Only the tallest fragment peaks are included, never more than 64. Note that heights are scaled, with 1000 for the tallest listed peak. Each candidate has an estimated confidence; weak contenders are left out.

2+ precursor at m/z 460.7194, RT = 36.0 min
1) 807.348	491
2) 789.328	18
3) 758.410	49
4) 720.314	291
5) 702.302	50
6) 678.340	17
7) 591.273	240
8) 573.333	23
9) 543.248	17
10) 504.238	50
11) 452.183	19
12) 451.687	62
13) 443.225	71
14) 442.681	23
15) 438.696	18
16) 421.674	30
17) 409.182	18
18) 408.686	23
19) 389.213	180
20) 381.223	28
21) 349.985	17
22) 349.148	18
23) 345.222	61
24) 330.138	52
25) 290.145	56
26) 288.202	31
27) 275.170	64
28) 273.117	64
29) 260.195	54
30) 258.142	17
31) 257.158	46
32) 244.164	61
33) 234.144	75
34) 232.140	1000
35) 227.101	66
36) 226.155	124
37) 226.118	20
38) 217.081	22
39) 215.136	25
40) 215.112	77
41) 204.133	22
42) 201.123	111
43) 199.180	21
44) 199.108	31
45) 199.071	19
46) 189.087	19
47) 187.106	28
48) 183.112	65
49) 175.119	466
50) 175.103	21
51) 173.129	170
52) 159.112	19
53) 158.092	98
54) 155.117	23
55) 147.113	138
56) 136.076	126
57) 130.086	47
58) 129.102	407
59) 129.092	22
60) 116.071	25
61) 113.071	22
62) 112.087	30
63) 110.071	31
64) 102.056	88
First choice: LSESDVDR
Certainty: secure, 99%
Modified residues: none
Calculated mass: 919.4247 Da
Error: -0.5 ppm
Matched intensity: 44%
Backbone bonds with an ion: 7 of 7
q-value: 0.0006
Observed mass: 919.424 Da
Stretches of unproven order: none
Ion assignments: 102.056 = Imm-E, 112.087 = Imm-R-NH3, 158.092 = y1-NH3, 173.129 = a2, 175.119 = y1, 183.112 = b2-H2O, 189.087 = int(SE-CO), 199.071 = int(SE-H2O), 201.123 = b2, 217.081 = int(SE), 273.117 = y2-NH3, 290.145 = y2, 389.213 = y3, 504.238 = y4, 591.273 = y5, 702.302 = y6-H2O, 720.314 = y6, 789.328 = y7-H2O, 807.348 = y7

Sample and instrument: The protein sample was treated with trypsin for digestion. Spectra from Q Exactive.